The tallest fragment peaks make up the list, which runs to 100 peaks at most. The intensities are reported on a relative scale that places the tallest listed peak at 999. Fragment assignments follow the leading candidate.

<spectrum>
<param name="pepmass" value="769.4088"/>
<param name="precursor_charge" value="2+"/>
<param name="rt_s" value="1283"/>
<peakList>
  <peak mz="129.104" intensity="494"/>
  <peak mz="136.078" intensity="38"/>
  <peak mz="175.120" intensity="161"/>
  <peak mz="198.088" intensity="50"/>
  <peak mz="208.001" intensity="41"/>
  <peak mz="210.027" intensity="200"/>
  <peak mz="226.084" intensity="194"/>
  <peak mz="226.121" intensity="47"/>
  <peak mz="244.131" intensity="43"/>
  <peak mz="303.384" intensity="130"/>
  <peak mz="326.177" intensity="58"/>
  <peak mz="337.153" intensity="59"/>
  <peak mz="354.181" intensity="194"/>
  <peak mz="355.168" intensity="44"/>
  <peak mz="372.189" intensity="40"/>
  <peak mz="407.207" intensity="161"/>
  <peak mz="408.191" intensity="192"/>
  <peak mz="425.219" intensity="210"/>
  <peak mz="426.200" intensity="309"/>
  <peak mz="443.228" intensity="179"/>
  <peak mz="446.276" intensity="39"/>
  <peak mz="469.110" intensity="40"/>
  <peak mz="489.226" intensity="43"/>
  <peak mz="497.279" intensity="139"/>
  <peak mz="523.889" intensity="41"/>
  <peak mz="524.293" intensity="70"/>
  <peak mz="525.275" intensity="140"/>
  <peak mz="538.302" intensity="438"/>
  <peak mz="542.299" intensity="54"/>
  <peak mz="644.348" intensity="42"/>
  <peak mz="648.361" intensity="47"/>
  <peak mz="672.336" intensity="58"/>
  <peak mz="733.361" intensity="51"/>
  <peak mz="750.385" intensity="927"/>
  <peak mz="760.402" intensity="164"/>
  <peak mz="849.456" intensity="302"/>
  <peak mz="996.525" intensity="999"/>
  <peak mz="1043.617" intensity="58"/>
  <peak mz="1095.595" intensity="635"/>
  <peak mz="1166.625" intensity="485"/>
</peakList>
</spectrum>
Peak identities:
175.120,y1
425.219,y3
538.302,y4
750.385,y6
849.456,y7
996.525,y8
1095.595,y9
1166.625,y10
372.189,b3
443.228,b4
542.299,b5
407.207,y3-H2O
408.191,y3-NH3
733.361,y6-NH3
226.084,b2-H2O
354.181,b3-H2O
355.168,b3-NH3
426.200,b4-NH3
524.293,b5-H2O
525.275,b5-NH3
672.336,b6-NH3
760.402,precursor-H2O^2
244.131,internal DK
326.177,internal PDI
136.078,immonium Y
Best candidate: QDKAVFVPDIYSR (confidence 99%)
Matched intensity: 81%; Bonds covered: 8 of 12; Organism: Homo sapiens; Residues the ladder does not order: Q1-K3, P8-D9, Y11-S12

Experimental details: Source organism: Homo sapiens. Experimental condition: strain: HEK293; material: immunoprecipitated Myc-VASP gel band; genotype: overexpression of Myc-tagged human VASP; treatment: MG-132; dose: 10 µM; time: 1 h; extract: Myc immunoprecipitation. The proteins were cleaved with trypsin. The measurements used Q Exactive HF as the mass spectrometer and HCD for fragmentation.